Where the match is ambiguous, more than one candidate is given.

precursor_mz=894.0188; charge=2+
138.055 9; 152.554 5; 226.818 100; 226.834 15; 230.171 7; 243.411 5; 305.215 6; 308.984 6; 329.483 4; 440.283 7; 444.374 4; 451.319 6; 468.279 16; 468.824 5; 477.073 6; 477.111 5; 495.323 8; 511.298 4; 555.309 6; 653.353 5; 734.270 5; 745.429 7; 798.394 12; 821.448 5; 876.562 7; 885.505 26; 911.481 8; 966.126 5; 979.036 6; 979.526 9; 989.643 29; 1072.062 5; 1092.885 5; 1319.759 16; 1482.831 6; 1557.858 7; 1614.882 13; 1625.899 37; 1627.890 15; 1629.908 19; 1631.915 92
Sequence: (+304.21)-YSQDLATK(+304.21)PR, probability 0.90
Calculated monoisotopic mass: 1786.0234 Da
Precursor error: -0.2 ppm
Bond coverage: 4 of 9
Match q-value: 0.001
Neutral mass: 1786.023 Da
Peak identities:
876.562  y5+
989.643  y6+
495.323  y6++
1319.759  y9+
468.279  b1+
555.309  b2+
798.394  b4+
911.481  b5+
440.283  a1+
885.505  precursor-NH3++
305.215  cleaved tag

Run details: For digestion, trypsin was used. Note that the instrument was Orbitrap Fusion Lumos.